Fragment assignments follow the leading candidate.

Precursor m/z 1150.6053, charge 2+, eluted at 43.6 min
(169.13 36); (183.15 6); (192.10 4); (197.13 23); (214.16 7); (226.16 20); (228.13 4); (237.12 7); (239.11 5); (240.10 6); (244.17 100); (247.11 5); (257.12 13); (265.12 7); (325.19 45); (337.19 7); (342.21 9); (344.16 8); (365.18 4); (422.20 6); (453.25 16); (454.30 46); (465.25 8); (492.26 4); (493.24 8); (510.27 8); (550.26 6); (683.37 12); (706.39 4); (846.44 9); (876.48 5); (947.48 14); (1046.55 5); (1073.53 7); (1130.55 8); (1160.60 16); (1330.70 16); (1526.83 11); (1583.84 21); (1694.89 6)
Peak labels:
ion	m/z
internal PV-CO	169.13
internal PV	197.13
y2-H2O	226.16
internal VQ	228.13
a2	237.12
y2	244.17
b2-H2O	247.11
internal QQ	257.12
b2	265.12
internal PVQ	325.19
b3-H2O	344.16
internal PVQQ	453.25
y4	454.30
internal PVQQG	510.27
y7	683.37
y8	846.44
y9	947.48
y10	1046.55
y11	1160.60
y13	1330.70
y15	1526.83
y16	1583.84
y17-NH3	1694.89
Candidates, best first:
- YTPVQQGPVGINVTYGGDPIPK, 0.99
PTMs: none
Molecular formula: C105H162N26O32
Bond coverage: 11 of 21
Protein's organism: Felis catus

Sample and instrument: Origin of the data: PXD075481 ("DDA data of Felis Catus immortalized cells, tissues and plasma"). This sample is of Felis catus origin. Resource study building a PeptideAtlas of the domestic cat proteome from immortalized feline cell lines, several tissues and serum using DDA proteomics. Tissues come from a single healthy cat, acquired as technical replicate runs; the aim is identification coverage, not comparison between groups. Sample details: material: brain tissue; health: healthy. Peptides were produced with trypsin as the protease. Precursors were fragmented using HCD; instrument: Q Exactive HF.